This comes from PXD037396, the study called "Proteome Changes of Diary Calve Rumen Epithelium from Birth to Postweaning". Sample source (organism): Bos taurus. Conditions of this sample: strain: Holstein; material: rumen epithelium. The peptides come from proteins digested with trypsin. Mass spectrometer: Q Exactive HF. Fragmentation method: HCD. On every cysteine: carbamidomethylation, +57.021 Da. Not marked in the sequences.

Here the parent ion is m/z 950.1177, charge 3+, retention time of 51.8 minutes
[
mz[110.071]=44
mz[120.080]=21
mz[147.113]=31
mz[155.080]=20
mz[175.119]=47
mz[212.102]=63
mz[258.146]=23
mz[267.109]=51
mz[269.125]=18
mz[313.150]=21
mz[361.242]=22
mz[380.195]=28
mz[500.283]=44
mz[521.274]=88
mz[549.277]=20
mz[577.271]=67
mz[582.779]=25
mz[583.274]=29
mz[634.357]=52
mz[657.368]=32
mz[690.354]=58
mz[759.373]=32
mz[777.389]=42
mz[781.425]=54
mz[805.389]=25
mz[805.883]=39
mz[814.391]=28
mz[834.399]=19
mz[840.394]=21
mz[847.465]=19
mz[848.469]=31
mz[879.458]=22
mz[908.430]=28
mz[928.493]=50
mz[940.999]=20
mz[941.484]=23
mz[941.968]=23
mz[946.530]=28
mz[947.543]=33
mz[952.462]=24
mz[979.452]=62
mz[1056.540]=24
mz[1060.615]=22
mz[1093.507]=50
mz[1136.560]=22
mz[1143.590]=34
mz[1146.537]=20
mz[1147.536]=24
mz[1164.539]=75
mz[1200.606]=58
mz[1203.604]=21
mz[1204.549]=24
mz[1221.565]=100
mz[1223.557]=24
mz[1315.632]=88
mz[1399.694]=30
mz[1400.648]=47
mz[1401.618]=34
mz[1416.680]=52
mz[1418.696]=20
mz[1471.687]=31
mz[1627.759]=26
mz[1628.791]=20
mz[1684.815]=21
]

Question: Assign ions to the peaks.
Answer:
| m/z | ion |
|---|---|
| 147.113 | y1 +K |
| 361.242 | y3 +TI |
| 521.274 | y4 +C |
| 634.357 | y5 +I |
| 781.425 | y6 +F |
| 928.493 | y7 +F |
| 1056.540 | y8 +Q |
| 1143.590 | y9 +S |
| 1200.606 | y10 +G |
| 1315.632 | y11 +N[Deamidated] |
| 1416.680 | y12 +T |
| 1627.759 | y14 +PN |
| 814.391 | y14++ |
| 1684.815 | y15 +G |
| 267.109 | b2 +HE |
| 577.271 | b6 |
| 690.354 | b7 +L |
| 777.389 | b8 +S |
| 908.430 | b9 +M |
| 979.452 | b10 +A |
| 1093.507 | b11 +N |
| 1164.539 | b12 +A |
| 582.779 | b12++ |
| 1221.565 | b13 +G |
| 805.389 | y14-H2O++ |
| 805.883 | y14-NH3++ |
| 834.399 | y15-NH3++ |
| 759.373 | b8-H2O |
| 380.195 | b8-H2O++ |
| 1146.537 | b12-H2O |
| 1204.549 | b13-NH3 |
| 549.277 | a6 |
| 155.080 | GP internal |
| 212.102 | PN internal |
| 269.125 | GPN internal |
| 313.150 | PNT internal |
| 110.071 | imm(H) |
| 120.080 | imm(F) |
| 1147.536 | b12-H2O M+1 |

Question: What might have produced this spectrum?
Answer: HEGPGVLSMANAGPNTN[Deamidated]GSQFFICTIK, firm, 99%

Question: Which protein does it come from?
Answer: Peptidyl-prolyl cis-trans isomerase F, mitochondrial (PPIF, P30404), residues 135 to 161.

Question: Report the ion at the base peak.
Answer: m/z 1221.565: b13, the first 13 residues (HEGPGVLSMANAG), charge 1+.